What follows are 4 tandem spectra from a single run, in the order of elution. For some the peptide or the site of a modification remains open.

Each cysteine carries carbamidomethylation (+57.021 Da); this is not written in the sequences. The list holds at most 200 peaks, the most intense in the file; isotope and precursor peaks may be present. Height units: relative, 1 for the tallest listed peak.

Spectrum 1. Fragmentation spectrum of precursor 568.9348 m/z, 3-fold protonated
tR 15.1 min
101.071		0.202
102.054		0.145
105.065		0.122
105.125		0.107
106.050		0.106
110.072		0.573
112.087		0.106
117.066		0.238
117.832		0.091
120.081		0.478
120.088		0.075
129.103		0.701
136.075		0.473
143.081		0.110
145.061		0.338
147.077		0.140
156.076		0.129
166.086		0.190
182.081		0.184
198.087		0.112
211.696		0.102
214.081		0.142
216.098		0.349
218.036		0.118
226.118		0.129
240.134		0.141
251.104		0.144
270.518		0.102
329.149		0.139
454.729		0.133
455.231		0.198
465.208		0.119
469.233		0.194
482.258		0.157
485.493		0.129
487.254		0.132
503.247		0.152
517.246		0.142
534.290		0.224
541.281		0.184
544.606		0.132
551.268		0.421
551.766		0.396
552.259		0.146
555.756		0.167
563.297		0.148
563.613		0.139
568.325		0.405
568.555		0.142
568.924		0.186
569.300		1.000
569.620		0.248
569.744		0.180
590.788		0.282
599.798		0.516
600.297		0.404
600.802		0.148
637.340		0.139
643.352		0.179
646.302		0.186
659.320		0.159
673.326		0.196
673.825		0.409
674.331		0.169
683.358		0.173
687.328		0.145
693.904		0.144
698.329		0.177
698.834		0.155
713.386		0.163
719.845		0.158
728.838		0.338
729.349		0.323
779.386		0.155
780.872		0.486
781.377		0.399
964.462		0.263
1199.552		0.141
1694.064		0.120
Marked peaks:
166.09  y1
329.15  y2
779.39  y6
964.46  y8
551.27  y9^2
599.80  y10^2
673.33  y11^2
780.87  y13^2
145.06  b2
728.84  y12-NH3^2
214.08  b3-H2O
117.07  a2
101.07  imm Q
110.07  imm H
120.08  imm F
136.08  imm Y
551.77  y9^2 13C
600.30  y10^2 13C
600.80  y10^2 13C2
781.38  y13^2 13C
Shortlist:
1) GSSQFPHGQKGQHYF (0.99)
Mass error: +1.2 ppm
Cleavages seen: 8 of 14
Observed mass: 1703.783 Da
Residues the ladder does not order: G1-S2, S3-Q4, G8-Q9, K10-H13

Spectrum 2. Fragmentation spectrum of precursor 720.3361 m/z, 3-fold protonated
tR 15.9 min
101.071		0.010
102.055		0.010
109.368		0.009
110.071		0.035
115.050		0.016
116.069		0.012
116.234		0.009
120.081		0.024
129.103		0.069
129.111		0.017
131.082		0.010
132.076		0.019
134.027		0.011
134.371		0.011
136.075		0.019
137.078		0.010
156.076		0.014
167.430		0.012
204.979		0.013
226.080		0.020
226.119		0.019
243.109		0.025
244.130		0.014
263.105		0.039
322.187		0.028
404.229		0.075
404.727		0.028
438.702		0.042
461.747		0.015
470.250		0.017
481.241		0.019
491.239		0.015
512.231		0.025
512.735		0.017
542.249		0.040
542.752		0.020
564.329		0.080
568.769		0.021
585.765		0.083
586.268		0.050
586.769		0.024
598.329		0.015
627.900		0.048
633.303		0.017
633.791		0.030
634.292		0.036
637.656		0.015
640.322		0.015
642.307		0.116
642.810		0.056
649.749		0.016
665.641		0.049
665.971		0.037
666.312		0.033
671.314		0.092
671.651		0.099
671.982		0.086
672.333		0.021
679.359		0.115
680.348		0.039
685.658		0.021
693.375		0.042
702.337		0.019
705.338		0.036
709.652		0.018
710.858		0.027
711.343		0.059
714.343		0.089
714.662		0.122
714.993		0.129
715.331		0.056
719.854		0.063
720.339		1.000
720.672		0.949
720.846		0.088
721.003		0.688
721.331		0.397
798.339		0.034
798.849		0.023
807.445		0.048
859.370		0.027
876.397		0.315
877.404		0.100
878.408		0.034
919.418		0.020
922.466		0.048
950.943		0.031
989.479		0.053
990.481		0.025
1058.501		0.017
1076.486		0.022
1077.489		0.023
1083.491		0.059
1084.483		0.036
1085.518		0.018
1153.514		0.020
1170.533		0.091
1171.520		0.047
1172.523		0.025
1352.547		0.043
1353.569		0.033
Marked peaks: -
Shortlist: no peptide assigned
Observed mass: 2157.986 Da

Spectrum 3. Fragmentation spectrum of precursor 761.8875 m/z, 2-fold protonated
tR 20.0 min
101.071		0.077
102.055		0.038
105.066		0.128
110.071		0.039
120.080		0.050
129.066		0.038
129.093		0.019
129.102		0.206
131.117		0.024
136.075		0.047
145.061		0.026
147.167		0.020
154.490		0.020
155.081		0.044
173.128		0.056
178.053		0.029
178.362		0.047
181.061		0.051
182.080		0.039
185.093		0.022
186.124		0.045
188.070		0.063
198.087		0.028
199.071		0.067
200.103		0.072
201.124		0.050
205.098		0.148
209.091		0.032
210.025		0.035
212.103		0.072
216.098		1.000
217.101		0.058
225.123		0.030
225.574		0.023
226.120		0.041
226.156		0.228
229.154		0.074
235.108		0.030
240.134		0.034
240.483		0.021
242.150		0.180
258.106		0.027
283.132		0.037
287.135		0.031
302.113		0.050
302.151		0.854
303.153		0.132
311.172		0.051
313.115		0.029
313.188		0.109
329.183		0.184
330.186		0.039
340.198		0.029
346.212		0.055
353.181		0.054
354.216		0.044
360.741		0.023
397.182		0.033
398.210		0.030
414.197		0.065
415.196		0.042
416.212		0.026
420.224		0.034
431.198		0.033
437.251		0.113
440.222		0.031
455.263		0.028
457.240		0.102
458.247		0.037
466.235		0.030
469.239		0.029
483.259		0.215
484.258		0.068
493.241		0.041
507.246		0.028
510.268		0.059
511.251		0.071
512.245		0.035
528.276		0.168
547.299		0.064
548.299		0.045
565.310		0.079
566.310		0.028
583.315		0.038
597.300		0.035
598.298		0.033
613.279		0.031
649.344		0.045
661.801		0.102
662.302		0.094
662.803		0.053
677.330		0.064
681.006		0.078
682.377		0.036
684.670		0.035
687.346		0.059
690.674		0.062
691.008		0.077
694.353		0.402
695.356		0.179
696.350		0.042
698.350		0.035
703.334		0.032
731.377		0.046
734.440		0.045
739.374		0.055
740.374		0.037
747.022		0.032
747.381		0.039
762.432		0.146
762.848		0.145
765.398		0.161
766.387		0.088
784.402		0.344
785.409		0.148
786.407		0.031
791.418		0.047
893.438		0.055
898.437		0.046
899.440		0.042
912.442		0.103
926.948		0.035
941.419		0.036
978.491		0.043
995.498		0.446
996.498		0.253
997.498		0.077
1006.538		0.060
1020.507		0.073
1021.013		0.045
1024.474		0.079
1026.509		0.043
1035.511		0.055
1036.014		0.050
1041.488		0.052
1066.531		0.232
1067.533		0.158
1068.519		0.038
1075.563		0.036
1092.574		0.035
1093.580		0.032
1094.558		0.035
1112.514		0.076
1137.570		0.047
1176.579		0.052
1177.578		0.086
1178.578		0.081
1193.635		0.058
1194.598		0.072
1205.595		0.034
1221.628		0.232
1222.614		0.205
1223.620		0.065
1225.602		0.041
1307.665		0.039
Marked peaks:
205.10  y1
302.15  y2
431.20  y3
687.35  y5
784.40  y6
898.44  y7
995.50  y8
1066.53  y9
1194.60  y10
1307.67  y11
216.10  b2
329.18  b3
457.24  b4
528.28  b5
739.37  b7
1092.57  b10
1221.63  b11
766.39  y6-H2O
1176.58  y10-H2O
1177.58  y10-NH3
198.09  b2-H2O
199.07  b2-NH3
311.17  b3-H2O
440.22  b4-NH3
510.27  b5-H2O
511.25  b5-NH3
1075.56  b10-NH3
1193.64  a11
200.10  QA internal
212.10  PN internal
226.16  PK internal
242.15  QI internal
313.19  IQA internal
340.20  NPK internal
354.22  PKQ internal
437.25  PNPK internal
483.26  PKQE internal
565.31  PNPKQ internal
694.35  PNPKQE internal
101.07  imm Q
102.06  imm E
217.10  b2 13C
303.15  y2 13C
330.19  b3 13C
458.25  b4 13C
484.26  PKQE internal 13C
566.31  PNPKQ internal 13C
695.36  PNPKQE internal 13C
740.37  b7 13C
785.41  y6 13C
786.41  y6 13C2
899.44  y7 13C
996.50  y8 13C
997.50  y8 13C2
1067.53  y9 13C
1093.58  b10 13C
1178.58  y10-NH3 13C
Shortlist:
1) SQIQAPNPKQEPW (0.99)
Mass error: +1.9 ppm
Cleavages seen: 10 of 12
Observed mass: 1521.760 Da
Residues the ladder does not order: S1-Q2, K9-Q10

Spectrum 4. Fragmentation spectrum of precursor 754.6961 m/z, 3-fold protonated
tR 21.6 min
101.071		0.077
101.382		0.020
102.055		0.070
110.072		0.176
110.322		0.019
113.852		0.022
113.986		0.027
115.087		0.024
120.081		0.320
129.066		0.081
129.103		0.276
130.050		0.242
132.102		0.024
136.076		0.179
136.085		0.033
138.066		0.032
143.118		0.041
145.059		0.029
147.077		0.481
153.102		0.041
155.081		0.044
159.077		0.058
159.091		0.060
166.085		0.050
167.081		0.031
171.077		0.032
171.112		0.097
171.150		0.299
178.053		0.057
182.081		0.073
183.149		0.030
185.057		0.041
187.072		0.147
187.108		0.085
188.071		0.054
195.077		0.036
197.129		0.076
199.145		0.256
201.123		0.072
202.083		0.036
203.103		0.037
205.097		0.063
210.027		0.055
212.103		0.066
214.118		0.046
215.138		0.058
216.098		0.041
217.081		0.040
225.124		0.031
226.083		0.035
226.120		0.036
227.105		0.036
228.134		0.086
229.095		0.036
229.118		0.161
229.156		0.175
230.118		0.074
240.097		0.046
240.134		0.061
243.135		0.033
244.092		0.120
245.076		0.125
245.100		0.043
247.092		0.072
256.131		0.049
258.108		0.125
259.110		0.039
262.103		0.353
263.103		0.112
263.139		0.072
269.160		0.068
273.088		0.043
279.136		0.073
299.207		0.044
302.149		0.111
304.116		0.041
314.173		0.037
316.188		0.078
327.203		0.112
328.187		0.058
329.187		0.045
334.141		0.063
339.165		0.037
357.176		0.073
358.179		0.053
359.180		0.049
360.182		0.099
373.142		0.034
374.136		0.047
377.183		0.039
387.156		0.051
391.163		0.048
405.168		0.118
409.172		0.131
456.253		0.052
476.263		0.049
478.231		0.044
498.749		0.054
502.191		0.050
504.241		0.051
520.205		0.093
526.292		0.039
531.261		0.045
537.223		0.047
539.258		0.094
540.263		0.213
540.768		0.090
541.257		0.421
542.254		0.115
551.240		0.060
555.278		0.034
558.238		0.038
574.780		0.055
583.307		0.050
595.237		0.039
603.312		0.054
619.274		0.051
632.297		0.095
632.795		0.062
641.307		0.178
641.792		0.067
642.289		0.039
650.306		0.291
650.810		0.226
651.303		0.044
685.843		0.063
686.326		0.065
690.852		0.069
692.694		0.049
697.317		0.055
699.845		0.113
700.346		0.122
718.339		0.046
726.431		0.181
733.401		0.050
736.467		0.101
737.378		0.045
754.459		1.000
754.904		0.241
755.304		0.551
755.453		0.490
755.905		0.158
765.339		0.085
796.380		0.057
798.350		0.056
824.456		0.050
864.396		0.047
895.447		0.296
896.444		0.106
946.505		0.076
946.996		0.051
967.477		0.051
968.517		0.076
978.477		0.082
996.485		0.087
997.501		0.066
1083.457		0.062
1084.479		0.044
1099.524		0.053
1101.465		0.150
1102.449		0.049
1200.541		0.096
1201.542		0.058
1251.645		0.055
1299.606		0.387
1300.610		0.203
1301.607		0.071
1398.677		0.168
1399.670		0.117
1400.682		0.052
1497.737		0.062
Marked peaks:
147.08  y1
262.10  y2
409.17  y3
595.24  y5
765.34  y7
199.15  b2
796.38  b8
895.45  b9
996.49  b10
498.75  b10^2
1299.61  b13
650.31  b13^2
1398.68  b14
699.85  b14^2
1497.74  b15
129.07  y1-H2O
130.05  y1-NH3
244.09  y2-H2O
245.08  y2-NH3
391.16  y3-H2O
520.21  y4-H2O
978.48  b10-H2O
540.26  b11-H2O^2
641.31  b13-H2O^2
171.15  a2
143.12  VA-CO internal
159.08  GE-CO internal
171.11  VA internal
187.07  GE internal
201.12  VT internal
203.10  TT internal
228.13  VAG internal
240.10  AGE-H2O internal
258.11  AGE internal
263.10  FD internal
304.12  TSD internal
314.17  DVV internal
327.20  VVAG internal
334.14  GEF internal
357.18  VAGE internal
101.07  imm Q
102.06  imm E
110.07  imm H
120.08  imm F
259.11  AGE internal 13C
540.77  b11-H2O^2 13C
650.81  b13^2 13C
700.35  b14^2 13C
896.44  b9 13C
1300.61  b13 13C
1301.61  b13 13C2
1399.67  b14 13C
1400.68  b14 13C2
Shortlist:
1) VVTAAHCGVTTSDVVVAGEFDQ (0.90)
Mass error: +1.4 ppm
Cleavages seen: 11 of 21
Observed mass: 2261.066 Da
Residues the ladder does not order: T3-G8, T11-D13, V16-A17, G18-E19

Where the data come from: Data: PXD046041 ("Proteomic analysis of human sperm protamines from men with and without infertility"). This one is from Homo sapiens. Experimental condition: material: sperm; extract: acid-extracted protamines, gel bands of protamine 1 and 2. For digestion, chymotrypsin was used. Instrument used: Orbitrap Fusion Lumos.